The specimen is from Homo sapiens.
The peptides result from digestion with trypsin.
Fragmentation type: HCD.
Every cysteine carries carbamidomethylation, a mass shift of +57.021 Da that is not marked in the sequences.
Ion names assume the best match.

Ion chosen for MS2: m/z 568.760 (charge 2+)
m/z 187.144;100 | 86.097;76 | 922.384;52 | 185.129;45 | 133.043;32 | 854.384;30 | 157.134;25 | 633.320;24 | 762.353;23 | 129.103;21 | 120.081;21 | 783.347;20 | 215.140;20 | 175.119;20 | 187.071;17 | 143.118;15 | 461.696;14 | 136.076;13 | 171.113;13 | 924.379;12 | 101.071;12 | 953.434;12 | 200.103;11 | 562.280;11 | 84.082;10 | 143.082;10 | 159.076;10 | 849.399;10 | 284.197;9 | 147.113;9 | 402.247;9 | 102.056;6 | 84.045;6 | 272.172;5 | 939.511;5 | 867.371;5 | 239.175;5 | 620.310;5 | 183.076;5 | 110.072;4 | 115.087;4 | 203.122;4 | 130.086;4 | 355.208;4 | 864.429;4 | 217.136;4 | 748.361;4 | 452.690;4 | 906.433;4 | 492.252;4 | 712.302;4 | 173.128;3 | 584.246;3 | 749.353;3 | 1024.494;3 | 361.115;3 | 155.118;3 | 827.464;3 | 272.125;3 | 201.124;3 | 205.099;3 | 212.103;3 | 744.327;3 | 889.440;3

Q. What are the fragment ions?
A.
- imm(E-H2O), 84.045
- imm(L/I), 86.097
- imm(E), 102.056
- imm(C(cam)), 133.043
- y1, 175.119
- a2, 187.144
- b2, 215.140
- int(CEA), 361.115
- y3, 402.247
- y7-H2O++, 452.690
- y7++, 461.696
- y4, 562.280
- y5, 633.320
- y6, 762.353
- y7, 922.384

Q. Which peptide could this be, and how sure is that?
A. TLCEACNIR
Match confidence: strong